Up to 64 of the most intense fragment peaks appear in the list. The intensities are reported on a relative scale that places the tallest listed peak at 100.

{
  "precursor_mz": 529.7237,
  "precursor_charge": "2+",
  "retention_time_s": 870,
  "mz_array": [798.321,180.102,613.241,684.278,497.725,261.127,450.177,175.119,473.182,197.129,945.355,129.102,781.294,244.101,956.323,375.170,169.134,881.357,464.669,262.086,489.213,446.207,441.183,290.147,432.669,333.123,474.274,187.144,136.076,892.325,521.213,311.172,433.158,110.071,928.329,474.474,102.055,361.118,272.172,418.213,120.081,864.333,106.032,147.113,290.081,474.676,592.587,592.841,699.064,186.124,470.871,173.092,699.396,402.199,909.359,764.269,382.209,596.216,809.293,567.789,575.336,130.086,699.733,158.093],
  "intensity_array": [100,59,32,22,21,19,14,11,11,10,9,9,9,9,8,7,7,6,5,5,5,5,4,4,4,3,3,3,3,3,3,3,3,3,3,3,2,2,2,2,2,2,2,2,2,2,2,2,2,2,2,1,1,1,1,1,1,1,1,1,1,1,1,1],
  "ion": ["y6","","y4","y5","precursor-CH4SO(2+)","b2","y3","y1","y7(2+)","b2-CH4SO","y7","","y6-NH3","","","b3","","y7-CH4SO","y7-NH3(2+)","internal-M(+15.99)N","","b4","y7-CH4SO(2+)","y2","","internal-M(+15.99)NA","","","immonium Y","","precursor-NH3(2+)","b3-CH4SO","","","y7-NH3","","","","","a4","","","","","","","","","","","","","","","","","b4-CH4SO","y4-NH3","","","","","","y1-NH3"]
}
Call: LM(+15.99)NAYC(+57.02)DR
Estimated probability: 0.99
Modifications: oxidation on M2 and carbamidomethylation on C6
Molecular formula: C42H67N13O15S2
Precursor error: +0.7 ppm
Matched intensity: 67%
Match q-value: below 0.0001

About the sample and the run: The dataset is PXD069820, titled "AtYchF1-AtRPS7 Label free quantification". The biological material was derived from Arabidopsis thaliana. Experimental condition: material: whole seedlings; time: 11 days old. Peptides were generated by digestion with trypsin. Acquisition: HCD on Orbitrap Fusion Lumos.